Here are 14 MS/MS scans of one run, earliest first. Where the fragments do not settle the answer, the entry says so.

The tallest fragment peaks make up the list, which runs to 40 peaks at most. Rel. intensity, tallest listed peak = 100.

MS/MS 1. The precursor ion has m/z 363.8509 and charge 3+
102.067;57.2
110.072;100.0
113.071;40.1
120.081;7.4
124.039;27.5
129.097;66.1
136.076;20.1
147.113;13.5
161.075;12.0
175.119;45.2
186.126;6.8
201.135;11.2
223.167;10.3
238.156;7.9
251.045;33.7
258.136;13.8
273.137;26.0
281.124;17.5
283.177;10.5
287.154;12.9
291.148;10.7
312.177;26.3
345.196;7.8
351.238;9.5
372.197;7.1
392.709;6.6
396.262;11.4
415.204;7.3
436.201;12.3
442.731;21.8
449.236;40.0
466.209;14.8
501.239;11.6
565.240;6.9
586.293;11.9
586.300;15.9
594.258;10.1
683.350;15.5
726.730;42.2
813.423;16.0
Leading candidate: KGPLEENM[+15.9949]R
Assignment confidence: 90%
Ions assigned:
102.067;57.2 ?
110.072;100.0 ?
113.071;40.1 ?
120.081;7.4 ?
124.039;27.5 ?
129.097;66.1 ?
136.076;20.1 ?
147.113;13.5 ?
161.075;12.0 ?
175.119;45.2 y1
186.126;6.8 b2
201.135;11.2 ?
223.167;10.3 ?
238.156;7.9 ?
251.045;33.7 ?
258.136;13.8 ?
273.137;26.0 ?
281.124;17.5 ?
283.177;10.5 b3
287.154;12.9 ?
291.148;10.7 ?
312.177;26.3 ?
345.196;7.8 ?
351.238;9.5 ?
372.197;7.1 y3-64
392.709;6.6 ?
396.262;11.4 b4
415.204;7.3 ?
436.201;12.3 y3
442.731;21.8 ?
449.236;40.0 ?
466.209;14.8 ?
501.239;11.6 y4-64
565.240;6.9 y4
586.293;11.9 ?
586.300;15.9 ?
594.258;10.1 ?
683.350;15.5 ?
726.730;42.2 ?
813.423;16.0 ?

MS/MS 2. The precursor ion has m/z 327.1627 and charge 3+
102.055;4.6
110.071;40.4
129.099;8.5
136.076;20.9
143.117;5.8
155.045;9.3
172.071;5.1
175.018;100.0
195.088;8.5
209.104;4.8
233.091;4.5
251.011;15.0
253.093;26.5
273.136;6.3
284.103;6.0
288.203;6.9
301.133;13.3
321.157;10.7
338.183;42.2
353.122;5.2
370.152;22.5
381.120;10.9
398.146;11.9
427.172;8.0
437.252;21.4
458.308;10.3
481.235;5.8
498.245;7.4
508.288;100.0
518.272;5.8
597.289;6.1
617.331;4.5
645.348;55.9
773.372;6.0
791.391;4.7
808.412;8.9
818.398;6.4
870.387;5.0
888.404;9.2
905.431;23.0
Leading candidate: GNYHAVYR
Assignment confidence: 99%
Ions assigned:
102.055;4.6 ?
110.071;40.4 immonium H
129.099;8.5 ?
136.076;20.9 immonium Y
143.117;5.8 ?
155.045;9.3 b2-17
172.071;5.1 b2
175.018;100.0 ?
195.088;8.5 ?
209.104;4.8 internal-HA
233.091;4.5 ?
251.011;15.0 ?
253.093;26.5 ?
273.136;6.3 ?
284.103;6.0 ?
288.203;6.9 ?
301.133;13.3 ?
321.157;10.7 p-18^3+
338.183;42.2 y2
353.122;5.2 ?
370.152;22.5 ?
381.120;10.9 ?
398.146;11.9 ?
427.172;8.0 ?
437.252;21.4 y3
458.308;10.3 ?
481.235;5.8 ?
498.245;7.4 ?
508.288;100.0 y4
518.272;5.8 ?
597.289;6.1 ?
617.331;4.5 ?
645.348;55.9 y5
773.372;6.0 ?
791.391;4.7 y6-17
808.412;8.9 y6
818.398;6.4 ?
870.387;5.0 ?
888.404;9.2 ?
905.431;23.0 y7-17

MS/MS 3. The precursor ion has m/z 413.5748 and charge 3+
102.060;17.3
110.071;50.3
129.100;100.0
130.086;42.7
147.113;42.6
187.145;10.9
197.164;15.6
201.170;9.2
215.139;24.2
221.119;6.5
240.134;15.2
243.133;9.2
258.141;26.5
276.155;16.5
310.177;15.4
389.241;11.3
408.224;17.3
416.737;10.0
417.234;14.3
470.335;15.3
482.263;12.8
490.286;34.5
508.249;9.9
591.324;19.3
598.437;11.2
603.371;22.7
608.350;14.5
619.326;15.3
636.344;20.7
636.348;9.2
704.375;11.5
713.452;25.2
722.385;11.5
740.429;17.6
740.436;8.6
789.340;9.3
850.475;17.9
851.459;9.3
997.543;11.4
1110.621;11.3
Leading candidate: KIEQHLTLEK
Assignment confidence: 99%
Ions assigned:
102.060;17.3 ?
110.071;50.3 immonium H
129.100;100.0 ?
130.086;42.7 y1-17
147.113;42.6 y1
187.145;10.9 internal-LT-28
197.164;15.6 ?
201.170;9.2 ?
215.139;24.2 internal-LT
221.119;6.5 ?
240.134;15.2 ?
243.133;9.2 internal-IE
258.141;26.5 y2-18
276.155;16.5 y2
310.177;15.4 ?
389.241;11.3 y3
408.224;17.3 ?
416.737;10.0 b7-18^2+
417.234;14.3 b7-17^2+
470.335;15.3 ?
482.263;12.8 b4-17
490.286;34.5 y4
508.249;9.9 internal-IEQH
591.324;19.3 ?
598.437;11.2 ?
603.371;22.7 y5
608.350;14.5 a5
619.326;15.3 b5-17
636.344;20.7 ?
636.348;9.2 b5
704.375;11.5 ?
713.452;25.2 ?
722.385;11.5 ?
740.429;17.6 y6
740.436;8.6 ?
789.340;9.3 ?
850.475;17.9 b7
851.459;9.3 y7-17
997.543;11.4 y8
1110.621;11.3 y9

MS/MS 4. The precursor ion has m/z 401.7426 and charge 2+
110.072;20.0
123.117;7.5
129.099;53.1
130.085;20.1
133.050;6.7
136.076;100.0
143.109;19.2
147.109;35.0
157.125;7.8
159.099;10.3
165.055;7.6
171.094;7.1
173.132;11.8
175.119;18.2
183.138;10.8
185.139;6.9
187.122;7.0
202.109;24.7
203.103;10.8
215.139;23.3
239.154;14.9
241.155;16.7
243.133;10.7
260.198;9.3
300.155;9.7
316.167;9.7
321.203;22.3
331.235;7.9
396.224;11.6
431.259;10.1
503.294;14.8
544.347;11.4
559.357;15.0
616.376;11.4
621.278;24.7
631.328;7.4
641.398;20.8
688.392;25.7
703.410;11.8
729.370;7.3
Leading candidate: VSLAAVSR
Assignment confidence: 90%
Ions assigned:
110.072;20.0 ?
123.117;7.5 ?
129.099;53.1 ?
130.085;20.1 ?
133.050;6.7 ?
136.076;100.0 ?
143.109;19.2 ?
147.109;35.0 ?
157.125;7.8 ?
159.099;10.3 ?
165.055;7.6 ?
171.094;7.1 ?
173.132;11.8 ?
175.119;18.2 y1
183.138;10.8 ?
185.139;6.9 ?
187.122;7.0 ?
202.109;24.7 ?
203.103;10.8 ?
215.139;23.3 ?
239.154;14.9 ?
241.155;16.7 ?
243.133;10.7 ?
260.198;9.3 ?
300.155;9.7 ?
316.167;9.7 ?
321.203;22.3 ?
331.235;7.9 ?
396.224;11.6 ?
431.259;10.1 ?
503.294;14.8 y5
544.347;11.4 ?
559.357;15.0 ?
616.376;11.4 y6
621.278;24.7 ?
631.328;7.4 ?
641.398;20.8 ?
688.392;25.7 ?
703.410;11.8 y7
729.370;7.3 ?

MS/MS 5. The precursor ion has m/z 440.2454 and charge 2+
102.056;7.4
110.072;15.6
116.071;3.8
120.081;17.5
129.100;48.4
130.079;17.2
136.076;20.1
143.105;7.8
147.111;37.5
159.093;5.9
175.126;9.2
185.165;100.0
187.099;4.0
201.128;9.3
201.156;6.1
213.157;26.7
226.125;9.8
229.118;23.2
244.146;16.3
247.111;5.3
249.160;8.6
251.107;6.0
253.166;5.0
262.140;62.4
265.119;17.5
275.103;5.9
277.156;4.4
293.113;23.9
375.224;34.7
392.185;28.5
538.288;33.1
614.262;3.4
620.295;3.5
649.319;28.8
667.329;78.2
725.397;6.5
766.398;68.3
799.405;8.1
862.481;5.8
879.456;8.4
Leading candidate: IVEYIDK
Assignment confidence: 99%
Ions assigned:
102.056;7.4 immonium E
110.072;15.6 ?
116.071;3.8 ?
120.081;17.5 ?
129.100;48.4 ?
130.079;17.2 ?
136.076;20.1 immonium Y
143.105;7.8 ?
147.111;37.5 y1
159.093;5.9 ?
175.126;9.2 ?
185.165;100.0 a2
187.099;4.0 ?
201.128;9.3 ?
201.156;6.1 ?
213.157;26.7 b2
226.125;9.8 ?
229.118;23.2 internal-VE
244.146;16.3 ?
247.111;5.3 ?
249.160;8.6 internal-YI-28
251.107;6.0 ?
253.166;5.0 ?
262.140;62.4 y2
265.119;17.5 internal-EY-28
275.103;5.9 internal-EY-18
277.156;4.4 internal-YI
293.113;23.9 internal-EY
375.224;34.7 y3
392.185;28.5 ?
538.288;33.1 y4
614.262;3.4 ?
620.295;3.5 ?
649.319;28.8 y5-18
667.329;78.2 y5
725.397;6.5 ?
766.398;68.3 y6
799.405;8.1 ?
862.481;5.8 ?
879.456;8.4 ?

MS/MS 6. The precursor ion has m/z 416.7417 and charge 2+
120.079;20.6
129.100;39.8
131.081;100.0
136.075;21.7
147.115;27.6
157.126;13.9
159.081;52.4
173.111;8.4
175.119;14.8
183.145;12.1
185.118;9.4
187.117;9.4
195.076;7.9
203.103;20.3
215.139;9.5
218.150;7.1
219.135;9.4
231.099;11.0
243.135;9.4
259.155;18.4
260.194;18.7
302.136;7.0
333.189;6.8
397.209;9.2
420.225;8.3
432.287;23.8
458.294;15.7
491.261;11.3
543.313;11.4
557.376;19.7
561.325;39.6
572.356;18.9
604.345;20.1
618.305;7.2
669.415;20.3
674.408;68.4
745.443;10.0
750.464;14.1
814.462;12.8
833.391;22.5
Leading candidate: SALETALK
Assignment confidence: 99%
Ions assigned:
120.079;20.6 ?
129.100;39.8 ?
131.081;100.0 a2
136.075;21.7 ?
147.115;27.6 y1
157.126;13.9 ?
159.081;52.4 ?
173.111;8.4 ?
175.119;14.8 ?
183.145;12.1 ?
185.118;9.4 ?
187.117;9.4 ?
195.076;7.9 ?
203.103;20.3 ?
215.139;9.5 ?
218.150;7.1 ?
219.135;9.4 ?
231.099;11.0 ?
243.135;9.4 ?
259.155;18.4 ?
260.194;18.7 y2
302.136;7.0 internal-ETA
333.189;6.8 ?
397.209;9.2 ?
420.225;8.3 ?
432.287;23.8 y4
458.294;15.7 ?
491.261;11.3 ?
543.313;11.4 y5-18
557.376;19.7 ?
561.325;39.6 y5
572.356;18.9 ?
604.345;20.1 ?
618.305;7.2 ?
669.415;20.3 ?
674.408;68.4 y6
745.443;10.0 y7
750.464;14.1 ?
814.462;12.8 ?
833.391;22.5 ?

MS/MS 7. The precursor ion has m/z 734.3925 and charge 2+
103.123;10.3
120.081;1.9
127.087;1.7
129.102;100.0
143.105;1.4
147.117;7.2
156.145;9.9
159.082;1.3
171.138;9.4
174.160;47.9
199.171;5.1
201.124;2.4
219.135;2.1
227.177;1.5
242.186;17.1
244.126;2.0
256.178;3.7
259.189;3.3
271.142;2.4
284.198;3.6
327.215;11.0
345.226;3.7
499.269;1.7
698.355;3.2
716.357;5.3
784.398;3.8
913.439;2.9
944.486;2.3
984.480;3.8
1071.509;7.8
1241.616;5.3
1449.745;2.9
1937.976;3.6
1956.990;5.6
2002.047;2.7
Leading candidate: LIGLSAEGVESHQK
Assignment confidence: 90%
Ions assigned:
103.123;10.3 ?
120.081;1.9 ?
127.087;1.7 ?
129.102;100.0 y1-18
143.105;1.4 ?
147.117;7.2 ?
156.145;9.9 ?
159.082;1.3 ?
171.138;9.4 ?
174.160;47.9 ?
199.171;5.1 ?
201.124;2.4 ?
219.135;2.1 ?
227.177;1.5 b2
242.186;17.1 ?
244.126;2.0 ?
256.178;3.7 ?
259.189;3.3 ?
271.142;2.4 ?
284.198;3.6 b3
327.215;11.0 ?
345.226;3.7 ?
499.269;1.7 y4
698.355;3.2 ?
716.357;5.3 ?
784.398;3.8 y7
913.439;2.9 y8
944.486;2.3 ?
984.480;3.8 y9
1071.509;7.8 y10
1241.616;5.3 y12
1449.745;2.9 ?
1937.976;3.6 ?
1956.990;5.6 ?
2002.047;2.7 ?

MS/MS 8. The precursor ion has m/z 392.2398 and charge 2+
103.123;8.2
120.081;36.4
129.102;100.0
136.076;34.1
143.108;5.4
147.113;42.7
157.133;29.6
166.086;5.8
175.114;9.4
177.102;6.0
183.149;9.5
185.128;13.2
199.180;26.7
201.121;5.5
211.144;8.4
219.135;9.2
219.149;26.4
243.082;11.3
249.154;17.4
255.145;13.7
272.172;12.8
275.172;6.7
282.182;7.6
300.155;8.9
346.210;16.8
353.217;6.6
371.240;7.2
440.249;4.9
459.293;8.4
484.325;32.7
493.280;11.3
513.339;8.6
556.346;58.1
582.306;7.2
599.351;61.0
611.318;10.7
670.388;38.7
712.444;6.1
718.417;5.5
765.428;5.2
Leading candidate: LADLVPR
Assignment confidence: 99%
Ions assigned:
103.123;8.2 ?
120.081;36.4 ?
129.102;100.0 ?
136.076;34.1 ?
143.108;5.4 ?
147.113;42.7 ?
157.133;29.6 a2
166.086;5.8 ?
175.114;9.4 ?
177.102;6.0 ?
183.149;9.5 ?
185.128;13.2 b2
199.180;26.7 ?
201.121;5.5 ?
211.144;8.4 ?
219.135;9.2 ?
219.149;26.4 ?
243.082;11.3 ?
249.154;17.4 ?
255.145;13.7 y2-17
272.172;12.8 y2
275.172;6.7 ?
282.182;7.6 ?
300.155;8.9 b3
346.210;16.8 ?
353.217;6.6 ?
371.240;7.2 y3
440.249;4.9 ?
459.293;8.4 ?
484.325;32.7 y4
493.280;11.3 ?
513.339;8.6 ?
556.346;58.1 ?
582.306;7.2 ?
599.351;61.0 y5
611.318;10.7 ?
670.388;38.7 y6
712.444;6.1 ?
718.417;5.5 ?
765.428;5.2 ?

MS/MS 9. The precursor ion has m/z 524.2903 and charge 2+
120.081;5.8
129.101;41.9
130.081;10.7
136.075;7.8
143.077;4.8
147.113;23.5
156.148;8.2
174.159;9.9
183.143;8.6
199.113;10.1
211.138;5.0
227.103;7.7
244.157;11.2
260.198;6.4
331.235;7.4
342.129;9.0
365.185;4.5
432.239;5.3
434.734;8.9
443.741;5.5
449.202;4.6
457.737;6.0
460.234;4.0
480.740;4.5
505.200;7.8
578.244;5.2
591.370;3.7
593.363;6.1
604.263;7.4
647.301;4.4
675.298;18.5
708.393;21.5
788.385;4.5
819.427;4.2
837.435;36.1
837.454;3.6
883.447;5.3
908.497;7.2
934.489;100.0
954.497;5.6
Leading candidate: LPEDYVAIK
Assignment confidence: 99%
Ions assigned:
120.081;5.8 ?
129.101;41.9 y1-18
130.081;10.7 ?
136.075;7.8 immonium Y
143.077;4.8 ?
147.113;23.5 y1
156.148;8.2 ?
174.159;9.9 ?
183.143;8.6 ?
199.113;10.1 ?
211.138;5.0 ?
227.103;7.7 internal-PE
244.157;11.2 ?
260.198;6.4 y2
331.235;7.4 y3
342.129;9.0 internal-PED
365.185;4.5 ?
432.239;5.3 ?
434.734;8.9 ?
443.741;5.5 ?
449.202;4.6 internal-DYVA
457.737;6.0 ?
460.234;4.0 ?
480.740;4.5 ?
505.200;7.8 ?
578.244;5.2 ?
591.370;3.7 ?
593.363;6.1 y5
604.263;7.4 internal-PEDYV
647.301;4.4 ?
675.298;18.5 internal-PEDYVA
708.393;21.5 y6
788.385;4.5 b7
819.427;4.2 y7-18
837.435;36.1 y7
837.454;3.6 ?
883.447;5.3 b8-18
908.497;7.2 ?
934.489;100.0 y8
954.497;5.6 ?

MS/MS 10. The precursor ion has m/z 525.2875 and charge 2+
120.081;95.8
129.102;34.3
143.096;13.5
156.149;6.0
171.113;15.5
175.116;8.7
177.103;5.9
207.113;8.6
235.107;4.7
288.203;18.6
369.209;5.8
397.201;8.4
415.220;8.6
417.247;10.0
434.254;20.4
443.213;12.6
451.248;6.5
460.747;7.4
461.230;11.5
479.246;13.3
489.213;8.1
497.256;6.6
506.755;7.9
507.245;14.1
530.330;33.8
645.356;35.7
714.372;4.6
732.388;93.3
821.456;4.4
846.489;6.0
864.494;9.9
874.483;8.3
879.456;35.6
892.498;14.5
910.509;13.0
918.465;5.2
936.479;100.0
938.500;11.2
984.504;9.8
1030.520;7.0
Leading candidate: LGFSDIELR
Assignment confidence: 99%
Ions assigned:
120.081;95.8 immonium F
129.102;34.3 ?
143.096;13.5 ?
156.149;6.0 ?
171.113;15.5 b2
175.116;8.7 ?
177.103;5.9 ?
207.113;8.6 internal-FS-28
235.107;4.7 internal-FS
288.203;18.6 y2
369.209;5.8 ?
397.201;8.4 ?
415.220;8.6 ?
417.247;10.0 y3
434.254;20.4 ?
443.213;12.6 ?
451.248;6.5 ?
460.747;7.4 ?
461.230;11.5 ?
479.246;13.3 ?
489.213;8.1 ?
497.256;6.6 ?
506.755;7.9 ?
507.245;14.1 ?
530.330;33.8 y4
645.356;35.7 y5
714.372;4.6 y6-18
732.388;93.3 y6
821.456;4.4 ?
846.489;6.0 ?
864.494;9.9 ?
874.483;8.3 ?
879.456;35.6 y7
892.498;14.5 ?
910.509;13.0 ?
918.465;5.2 y8-18
936.479;100.0 y8
938.500;11.2 ?
984.504;9.8 ?
1030.520;7.0 ?

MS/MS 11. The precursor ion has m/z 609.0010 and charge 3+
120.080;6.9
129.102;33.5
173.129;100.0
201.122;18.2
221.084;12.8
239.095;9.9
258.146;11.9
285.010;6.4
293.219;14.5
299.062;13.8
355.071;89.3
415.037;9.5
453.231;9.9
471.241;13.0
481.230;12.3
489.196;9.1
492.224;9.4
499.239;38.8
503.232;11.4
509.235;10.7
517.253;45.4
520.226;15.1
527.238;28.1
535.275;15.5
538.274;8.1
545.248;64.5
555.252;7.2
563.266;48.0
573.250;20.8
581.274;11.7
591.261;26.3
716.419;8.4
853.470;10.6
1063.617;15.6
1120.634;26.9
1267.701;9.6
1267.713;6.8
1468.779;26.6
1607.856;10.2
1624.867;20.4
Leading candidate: SIGVSNFGPLHVDELLK
Assignment confidence: 99%
Ions assigned:
120.080;6.9 immonium F
129.102;33.5 y1-18
173.129;100.0 a2
201.122;18.2 b2
221.084;12.8 ?
239.095;9.9 ?
258.146;11.9 b3
285.010;6.4 ?
293.219;14.5 ?
299.062;13.8 ?
355.071;89.3 ?
415.037;9.5 ?
453.231;9.9 ?
471.241;13.0 internal-DELL
481.230;12.3 ?
489.196;9.1 ?
492.224;9.4 ?
499.239;38.8 ?
503.232;11.4 ?
509.235;10.7 ?
517.253;45.4 ?
520.226;15.1 ?
527.238;28.1 ?
535.275;15.5 ?
538.274;8.1 ?
545.248;64.5 ?
555.252;7.2 ?
563.266;48.0 ?
573.250;20.8 ?
581.274;11.7 ?
591.261;26.3 ?
716.419;8.4 y6
853.470;10.6 y7
1063.617;15.6 y9
1120.634;26.9 y10
1267.701;9.6 y11
1267.713;6.8 ?
1468.779;26.6 y13
1607.856;10.2 y15-17
1624.867;20.4 y15

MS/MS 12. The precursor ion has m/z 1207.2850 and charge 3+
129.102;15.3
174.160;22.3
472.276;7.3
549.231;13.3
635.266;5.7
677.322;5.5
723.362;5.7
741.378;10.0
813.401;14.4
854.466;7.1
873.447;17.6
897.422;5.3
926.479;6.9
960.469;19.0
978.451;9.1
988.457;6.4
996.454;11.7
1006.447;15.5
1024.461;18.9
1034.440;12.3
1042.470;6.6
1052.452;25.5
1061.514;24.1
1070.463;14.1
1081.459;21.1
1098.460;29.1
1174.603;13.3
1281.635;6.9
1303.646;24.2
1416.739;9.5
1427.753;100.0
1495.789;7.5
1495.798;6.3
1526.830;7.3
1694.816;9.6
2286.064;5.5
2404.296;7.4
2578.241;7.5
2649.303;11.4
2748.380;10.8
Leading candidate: IDLTNTTLVDTATYSAEAAAAVPPAHVLPDEPIDK
Assignment confidence: 60%
Alternatives: something else (confidence 40%)
Ions assigned:
129.102;15.3 y1-18
174.160;22.3 ?
472.276;7.3 y4
549.231;13.3 ?
635.266;5.7 ?
677.322;5.5 ?
723.362;5.7 ?
741.378;10.0 b7-18
813.401;14.4 y7
854.466;7.1 b8-18
873.447;17.6 ?
897.422;5.3 ?
926.479;6.9 y8
960.469;19.0 ?
978.451;9.1 ?
988.457;6.4 ?
996.454;11.7 ?
1006.447;15.5 ?
1024.461;18.9 ?
1034.440;12.3 ?
1042.470;6.6 ?
1052.452;25.5 ?
1061.514;24.1 ?
1070.463;14.1 ?
1081.459;21.1 ?
1098.460;29.1 ?
1174.603;13.3 ?
1281.635;6.9 ?
1303.646;24.2 ?
1416.739;9.5 ?
1427.753;100.0 y13
1495.789;7.5 ?
1495.798;6.3 ?
1526.830;7.3 y14
1694.816;9.6 ?
2286.064;5.5 ?
2404.296;7.4 ?
2578.241;7.5 b26-17
2649.303;11.4 y26
2748.380;10.8 y27

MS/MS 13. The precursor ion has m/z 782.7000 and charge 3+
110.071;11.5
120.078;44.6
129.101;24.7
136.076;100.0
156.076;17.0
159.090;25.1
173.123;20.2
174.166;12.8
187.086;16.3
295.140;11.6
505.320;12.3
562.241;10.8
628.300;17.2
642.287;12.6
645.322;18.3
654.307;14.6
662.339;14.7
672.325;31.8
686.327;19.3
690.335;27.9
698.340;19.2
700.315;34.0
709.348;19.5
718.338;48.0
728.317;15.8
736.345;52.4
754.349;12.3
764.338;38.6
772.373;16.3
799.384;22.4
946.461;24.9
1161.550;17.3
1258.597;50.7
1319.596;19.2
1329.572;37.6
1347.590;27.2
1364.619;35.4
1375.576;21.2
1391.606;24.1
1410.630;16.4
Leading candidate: GEYFDYSLLPSQFTSFSETK
Assignment confidence: 90%
Ions assigned:
110.071;11.5 ?
120.078;44.6 immonium F
129.101;24.7 y1-18
136.076;100.0 immonium Y
156.076;17.0 ?
159.090;25.1 ?
173.123;20.2 ?
174.166;12.8 ?
187.086;16.3 ?
295.140;11.6 ?
505.320;12.3 ?
562.241;10.8 ?
628.300;17.2 ?
642.287;12.6 ?
645.322;18.3 ?
654.307;14.6 ?
662.339;14.7 ?
672.325;31.8 ?
686.327;19.3 ?
690.335;27.9 ?
698.340;19.2 y6
700.315;34.0 ?
709.348;19.5 ?
718.338;48.0 ?
728.317;15.8 ?
736.345;52.4 ?
754.349;12.3 ?
764.338;38.6 ?
772.373;16.3 ?
799.384;22.4 y7
946.461;24.9 y8
1161.550;17.3 y10
1258.597;50.7 y11
1319.596;19.2 ?
1329.572;37.6 ?
1347.590;27.2 ?
1364.619;35.4 ?
1375.576;21.2 ?
1391.606;24.1 ?
1410.630;16.4 ?

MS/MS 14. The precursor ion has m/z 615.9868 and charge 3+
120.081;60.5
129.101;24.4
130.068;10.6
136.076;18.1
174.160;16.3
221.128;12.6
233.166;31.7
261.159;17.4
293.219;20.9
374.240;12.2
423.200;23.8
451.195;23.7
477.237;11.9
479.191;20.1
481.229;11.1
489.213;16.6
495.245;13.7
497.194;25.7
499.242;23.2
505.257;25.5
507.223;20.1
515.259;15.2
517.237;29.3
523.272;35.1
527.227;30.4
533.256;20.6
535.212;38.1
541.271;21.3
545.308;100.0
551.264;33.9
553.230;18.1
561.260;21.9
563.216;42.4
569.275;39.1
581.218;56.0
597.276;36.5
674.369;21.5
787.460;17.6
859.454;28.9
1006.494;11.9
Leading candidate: LFLGVYFM[+15.9949]DQIEAGVK
Assignment confidence: 90%
Ions assigned:
120.081;60.5 immonium F
129.101;24.4 y1-18
130.068;10.6 ?
136.076;18.1 immonium Y
174.160;16.3 ?
221.128;12.6 ?
233.166;31.7 a2
261.159;17.4 b2
293.219;20.9 ?
374.240;12.2 b3
423.200;23.8 ?
451.195;23.7 ?
477.237;11.9 ?
479.191;20.1 ?
481.229;11.1 ?
489.213;16.6 ?
495.245;13.7 ?
497.194;25.7 ?
499.242;23.2 ?
505.257;25.5 ?
507.223;20.1 ?
515.259;15.2 ?
517.237;29.3 ?
523.272;35.1 ?
527.227;30.4 ?
533.256;20.6 ?
535.212;38.1 ?
541.271;21.3 ?
545.308;100.0 ?
551.264;33.9 ?
553.230;18.1 ?
561.260;21.9 ?
563.216;42.4 ?
569.275;39.1 ?
581.218;56.0 ?
597.276;36.5 ?
674.369;21.5 ?
787.460;17.6 ?
859.454;28.9 y8
1006.494;11.9 y9

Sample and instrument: The digesting enzyme was trypsin.